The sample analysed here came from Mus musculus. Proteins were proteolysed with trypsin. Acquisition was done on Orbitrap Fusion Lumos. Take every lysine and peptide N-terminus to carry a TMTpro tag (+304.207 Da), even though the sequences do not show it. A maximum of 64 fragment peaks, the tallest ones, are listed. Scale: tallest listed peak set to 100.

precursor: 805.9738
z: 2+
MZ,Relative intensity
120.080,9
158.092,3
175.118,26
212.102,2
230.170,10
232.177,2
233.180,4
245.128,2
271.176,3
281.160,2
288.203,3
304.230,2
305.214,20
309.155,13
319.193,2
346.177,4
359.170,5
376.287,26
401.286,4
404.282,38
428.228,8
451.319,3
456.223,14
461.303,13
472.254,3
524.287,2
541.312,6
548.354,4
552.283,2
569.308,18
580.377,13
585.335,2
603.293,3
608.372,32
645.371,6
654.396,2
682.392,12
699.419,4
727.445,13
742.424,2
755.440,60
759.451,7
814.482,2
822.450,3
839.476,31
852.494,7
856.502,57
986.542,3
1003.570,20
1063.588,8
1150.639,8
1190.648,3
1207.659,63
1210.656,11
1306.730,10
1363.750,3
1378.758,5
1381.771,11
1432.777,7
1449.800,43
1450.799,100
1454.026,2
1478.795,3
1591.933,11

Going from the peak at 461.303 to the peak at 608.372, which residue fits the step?
It works out to 147.069, which fits phenylalanine (F) (residue mass 147.068).

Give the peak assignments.
175.118 -> y1; 288.203 -> y2; 401.286 -> y3; 548.354 -> y4; 759.451 -> y6; 856.502 -> y7; 1003.570 -> y8; 1150.639 -> y9; 1207.659 -> y10; 404.282 -> b1; 461.303 -> b2; 608.372 -> b3; 755.440 -> b4; 852.494 -> b5; 1063.588 -> b7; 1210.656 -> b8; 158.092 -> y1-NH3; 271.176 -> y2-NH3; 645.371 -> y5-NH3; 742.424 -> y6-NH3; 839.476 -> y7-NH3; 986.542 -> y8-NH3; 376.287 -> a1; 580.377 -> a3; 727.445 -> a4; 212.102 -> internal PN; 245.128 -> internal FP; 309.155 -> internal PPN; 359.170 -> internal PNF; 456.223 -> internal FPPN; 472.254 -> internal PNFI; 569.308 -> internal PPNFI; 585.335 -> internal PNFII; 682.392 -> internal PPNFII; 120.080 -> immonium F; 305.214 -> tag ion

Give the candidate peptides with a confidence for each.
{"VGFFPPNFIIR": 0.99}

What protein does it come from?
SH3 and cysteine-rich domain-containing protein 3 (Stac3, Q8BZ71), residues 289 to 299.

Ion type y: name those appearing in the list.
y1, y2, y3, y4, y6, y7, y8, y9 and y10.

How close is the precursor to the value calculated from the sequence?
Expected m/z 805.9725; deviation +1.6 ppm.

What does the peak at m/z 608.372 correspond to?
Peak at m/z 608.372, assigned b3: the first 3 residues (VGF), charge 1+.